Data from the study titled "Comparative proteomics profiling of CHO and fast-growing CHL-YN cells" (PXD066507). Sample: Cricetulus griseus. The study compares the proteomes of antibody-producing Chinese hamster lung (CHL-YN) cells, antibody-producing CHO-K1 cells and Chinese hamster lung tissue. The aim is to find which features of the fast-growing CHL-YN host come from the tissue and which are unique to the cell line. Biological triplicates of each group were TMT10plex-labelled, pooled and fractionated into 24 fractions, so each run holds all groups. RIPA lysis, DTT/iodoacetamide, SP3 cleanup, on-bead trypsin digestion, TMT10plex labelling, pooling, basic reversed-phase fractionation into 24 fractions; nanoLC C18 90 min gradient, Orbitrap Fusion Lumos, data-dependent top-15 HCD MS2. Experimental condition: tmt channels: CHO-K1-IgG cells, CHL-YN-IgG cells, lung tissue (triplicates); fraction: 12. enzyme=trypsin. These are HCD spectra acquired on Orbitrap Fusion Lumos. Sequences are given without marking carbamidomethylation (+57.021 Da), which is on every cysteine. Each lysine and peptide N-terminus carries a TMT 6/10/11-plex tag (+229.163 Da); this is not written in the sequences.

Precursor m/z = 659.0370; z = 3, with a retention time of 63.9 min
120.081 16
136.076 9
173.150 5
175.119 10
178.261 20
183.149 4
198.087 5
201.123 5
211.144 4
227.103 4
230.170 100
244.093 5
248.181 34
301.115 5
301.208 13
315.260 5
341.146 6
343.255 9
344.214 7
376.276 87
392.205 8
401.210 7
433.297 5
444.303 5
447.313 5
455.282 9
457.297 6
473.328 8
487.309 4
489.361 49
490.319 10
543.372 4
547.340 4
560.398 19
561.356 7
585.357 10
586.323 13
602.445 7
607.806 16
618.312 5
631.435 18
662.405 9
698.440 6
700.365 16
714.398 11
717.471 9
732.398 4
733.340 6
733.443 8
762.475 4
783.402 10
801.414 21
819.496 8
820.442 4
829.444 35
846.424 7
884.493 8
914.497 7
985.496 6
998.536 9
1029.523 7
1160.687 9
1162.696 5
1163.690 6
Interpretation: TLVDPENMLATANK (firm, 98%)
Precursor error: +1.5 ppm
Share of listed intensity explained: 31%
Bond coverage: 9 of 13
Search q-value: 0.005
Observed mass: 1974.089 Da
Interpreted peaks: 230.170 whole tag; 376.276 y1; 490.319 y2; 998.536 b7; 662.405 y4; 884.493 b6; 733.443 y5; 561.356 y3; 444.303 b2; 543.372 b3